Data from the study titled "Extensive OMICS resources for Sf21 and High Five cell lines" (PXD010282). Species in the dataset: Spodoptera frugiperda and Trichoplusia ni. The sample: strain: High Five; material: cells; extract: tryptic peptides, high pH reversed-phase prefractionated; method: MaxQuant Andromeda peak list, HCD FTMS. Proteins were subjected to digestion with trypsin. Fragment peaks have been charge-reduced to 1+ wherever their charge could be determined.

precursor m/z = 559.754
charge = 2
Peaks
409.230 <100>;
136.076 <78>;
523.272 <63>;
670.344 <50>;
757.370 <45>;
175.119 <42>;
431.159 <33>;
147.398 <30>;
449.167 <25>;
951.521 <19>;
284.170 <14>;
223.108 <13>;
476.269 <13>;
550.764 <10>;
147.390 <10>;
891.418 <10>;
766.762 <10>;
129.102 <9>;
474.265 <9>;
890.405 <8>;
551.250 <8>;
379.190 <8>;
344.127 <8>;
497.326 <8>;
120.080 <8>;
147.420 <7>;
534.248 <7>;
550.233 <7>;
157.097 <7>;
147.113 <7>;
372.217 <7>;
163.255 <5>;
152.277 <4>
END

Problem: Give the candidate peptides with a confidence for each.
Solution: [Gln->pyro-Glu]-QSYSFNPHR
Estimated probability: 0.99

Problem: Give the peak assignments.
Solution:
m/z 175.119: y1
m/z 409.230: y3
m/z 523.272: y4
m/z 670.344: y5
m/z 757.370: y6
m/z 379.190: y6++
m/z 449.167: b4
m/z 344.127: b3-H2O
m/z 431.159: b4-H2O
m/z 120.080: imm. F
m/z 136.076: imm. Y

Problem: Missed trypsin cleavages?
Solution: None were missed.

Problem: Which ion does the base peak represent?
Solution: For m/z 409.230, the assignment is y3: the last 3 residues (PHR), charge 1+.